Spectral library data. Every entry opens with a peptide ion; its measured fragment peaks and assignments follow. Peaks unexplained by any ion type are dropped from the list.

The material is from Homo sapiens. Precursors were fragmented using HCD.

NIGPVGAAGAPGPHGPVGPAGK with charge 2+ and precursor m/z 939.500
129.1026:8% = y1-H2O
155.0821:9% = internal GP
200.1400:27% = a2
211.1089:5% = b2-NH3
228.1346:28% = b2
254.1514:8% = internal GPV
285.1569:7% = b3
372.2259:14% = y4
382.2109:7% = b4
429.2502:28% = y5
592.3086:13% = b7-NH3
625.3708:8% = y7
663.3585:18% = b8-NH3
682.3864:24% = y8
699.3621:17% = y17++
791.3974:12% = b10-NH3
797.4342:33% = y19++
808.4252:16% = b10
825.9376:56% = y20++
826.4446:67% = y20++ isotope
930.9807:20% = parent-NH3++
1070.5765:100% = y12
1141.6057:9% = y13
1198.6315:36% = y14
1269.6785:29% = y15
1340.7089:7% = y16
1341.7043:7% = y16 isotope
1397.7339:26% = y17
1593.8528:6% = y19
How sure: 99%

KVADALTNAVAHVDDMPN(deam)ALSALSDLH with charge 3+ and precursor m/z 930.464
251.1502:17% = y2-H2O
254.1498:60% = internal ALS-H2O
269.1612:53% = y2
272.1604:20% = internal ALS
284.1241:18% = internal PN(deam)A
299.2068:13% = b3
343.1977:14% = internal ALSA
384.1871:17% = y3
397.2083:17% = b4-NH3
414.2361:29% = b4
467.1892:15% = internal HVDD
471.2158:28% = y4
569.7925:34% = y11++
584.3020:25% = y5
596.3289:37% = b12++
598.3594:17% = b6
645.8610:16% = b13++
655.3406:27% = y6
742.3734:26% = y7
760.8892:77% = b15++
826.4139:24% = b16++
855.4663:21% = y8
884.4859:17% = b9
924.7982:12% = parent-NH3+++
926.4988:47% = y9
932.4556:18% = b18++
967.9683:16% = b19++
983.5395:29% = b10
1041.5211:25% = y10
1054.6025:43% = b11
1096.5121:15% = y21++
1120.5801:21% = y11-H2O
1138.5764:100% = y11
1269.6008:25% = y12
1281.6173:18% = y25++
1499.6692:31% = y14
1598.7480:19% = y15
1651.8124:20% = b16
How sure: 99%

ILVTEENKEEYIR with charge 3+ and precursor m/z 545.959
175.1194:24% = y1
199.1811:100% = a2
227.1759:63% = b2
451.2683:12% = y3
580.3098:12% = y4
596.2883:7% = y9-H2O++
605.2966:9% = y9++
655.8123:31% = y10++
696.3440:10% = y11-H2O++
705.3506:87% = y11++
709.3553:18% = y5
761.8940:20% = y12++
837.4518:6% = y6
951.4936:10% = y7
1080.5342:7% = y8
1209.5739:5% = y9
How sure: 99%

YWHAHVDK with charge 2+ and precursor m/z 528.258
110.0723:48% = immonium H
129.1029:47% = y1-H2O
130.0869:18% = y1-NH3
136.0764:43% = immonium Y
147.1134:36% = y1
159.0927:12% = immonium W
209.1043:13% = internal HA
237.1353:10% = internal HV
262.1404:40% = y2
308.1718:17% = internal AHV
322.1547:54% = a2
346.1624:7% = internal HAH
350.1491:13% = b2
352.1636:9% = internal HVD
353.6872:36% = y6++
361.2109:10% = y3
438.2130:11% = y7-NH3++
445.2313:15% = internal HAHV
446.7259:13% = y7++
487.2092:44% = b3
498.2682:48% = y4
569.3098:60% = y5
706.3650:100% = y6
How sure: 99%